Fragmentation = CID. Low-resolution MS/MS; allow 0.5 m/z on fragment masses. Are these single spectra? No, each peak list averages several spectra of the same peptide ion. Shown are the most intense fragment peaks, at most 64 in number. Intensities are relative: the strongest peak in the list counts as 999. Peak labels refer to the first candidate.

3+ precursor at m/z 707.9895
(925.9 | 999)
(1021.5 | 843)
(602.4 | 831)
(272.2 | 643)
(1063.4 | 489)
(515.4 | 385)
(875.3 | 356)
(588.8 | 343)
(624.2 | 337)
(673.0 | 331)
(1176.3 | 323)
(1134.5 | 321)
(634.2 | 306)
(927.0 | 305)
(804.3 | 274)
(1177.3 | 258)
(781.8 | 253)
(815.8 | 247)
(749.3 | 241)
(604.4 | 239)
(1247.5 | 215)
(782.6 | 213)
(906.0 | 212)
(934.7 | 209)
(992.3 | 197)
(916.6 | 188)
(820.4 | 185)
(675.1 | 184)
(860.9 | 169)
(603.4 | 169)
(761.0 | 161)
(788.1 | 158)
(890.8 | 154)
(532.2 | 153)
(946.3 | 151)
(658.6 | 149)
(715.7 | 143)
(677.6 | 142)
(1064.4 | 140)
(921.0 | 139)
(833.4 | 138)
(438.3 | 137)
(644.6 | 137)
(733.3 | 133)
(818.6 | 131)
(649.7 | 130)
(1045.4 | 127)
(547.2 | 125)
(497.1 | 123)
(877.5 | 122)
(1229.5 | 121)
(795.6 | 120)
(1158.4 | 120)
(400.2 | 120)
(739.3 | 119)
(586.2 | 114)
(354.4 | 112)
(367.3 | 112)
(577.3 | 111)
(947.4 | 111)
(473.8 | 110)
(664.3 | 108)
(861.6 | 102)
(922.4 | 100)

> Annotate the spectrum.
- y2, 272.2
- y3, 400.2
- y4, 515.4
- y5, 602.4
- y7, 875.3
- y7^2, 438.3
- y8, 946.3
- y8^2, 473.8
- y13^2, 715.7
- y16^2, 861.6
- b10, 992.3
- b11, 1063.4
- b11^2, 532.2
- b12, 1176.3
- b12^2, 588.8
- b13, 1247.5
- b13^2, 624.2
- b15^2, 761.0
- b16^2, 804.3
- b18^2, 925.9
- b11-H2O, 1045.4
- b13-H2O, 1229.5
- a7, 664.3
- b10^2 or y4-H2O, 497.1
- y5 13C, 603.4
- y8 13C, 947.4
- b11 13C, 1064.4
- b12 13C, 1177.3

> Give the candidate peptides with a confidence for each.
- ETLGSM[+15.9949]GNDAAIAC[+57.0215]LSDQPR (99%)

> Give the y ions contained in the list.
y2, y3, y4, y5, y7, y8, y13 and y16.

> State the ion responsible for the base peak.
Ion b18^2 is the peak at m/z 925.9: the first 18 residues (ETLGSMGNDAAIACLSDQ), charge 2+.

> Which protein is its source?
Glutamate synthase [NADH] (glt1, Q9C102), residues 553 to 572.